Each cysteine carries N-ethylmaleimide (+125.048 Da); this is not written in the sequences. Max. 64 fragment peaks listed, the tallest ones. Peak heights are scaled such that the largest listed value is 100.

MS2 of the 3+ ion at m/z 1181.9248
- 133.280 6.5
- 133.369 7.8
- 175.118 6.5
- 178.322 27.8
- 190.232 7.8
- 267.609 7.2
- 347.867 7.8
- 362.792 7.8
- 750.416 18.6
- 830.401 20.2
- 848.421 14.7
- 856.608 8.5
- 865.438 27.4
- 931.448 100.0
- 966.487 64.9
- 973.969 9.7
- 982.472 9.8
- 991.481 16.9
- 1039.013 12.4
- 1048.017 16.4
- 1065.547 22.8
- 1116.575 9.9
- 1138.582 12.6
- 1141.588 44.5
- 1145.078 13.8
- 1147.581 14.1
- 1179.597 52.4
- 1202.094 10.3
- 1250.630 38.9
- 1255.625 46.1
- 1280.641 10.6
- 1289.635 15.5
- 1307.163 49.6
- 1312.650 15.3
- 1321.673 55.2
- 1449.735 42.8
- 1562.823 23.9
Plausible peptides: {"RLEESSGATPLNGPANTGTGAIQAANVTDFESLVR": "probable, 90%"}
Modifications: none | Formula: C149H243N45O55 | Theoretical neutral mass: 3542.7601 Da | Precursor mass error: -2.1 ppm | Backbone bonds with an ion: 16 of 34 | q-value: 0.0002
Ions assigned:
y1: 175.12
y6: 750.42
b8: 830.40
b17++: 848.42
y7: 865.44
b9: 931.45
y8: 966.49
b21-H2O++: 982.47
b21++: 991.48
b22-H2O++: 1039.01
b22++: 1048.02
y9: 1065.55
y22++: 1116.58
b24-H2O++: 1138.58
b11: 1141.59
y23++: 1145.08
b24++: 1147.58
y10: 1179.60
y24++: 1202.09
y11: 1250.63
b12: 1255.63
b27-H2O++: 1280.64
b27++: 1289.64
y26++: 1307.16
b13: 1312.65
y12: 1321.67
y13: 1449.74
y14: 1562.82

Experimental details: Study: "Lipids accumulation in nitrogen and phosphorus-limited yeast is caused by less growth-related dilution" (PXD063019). Species listed for the study: Yarrowia lipolytica and Rhodotorula toruloides. Sample conditions: strain: IFO0880; material: cells; method: label-free data-dependent acquisition, Orbitrap Fusion Lumos. Proteins were subjected to digestion with trypsin. The method of fragmentation was HCD.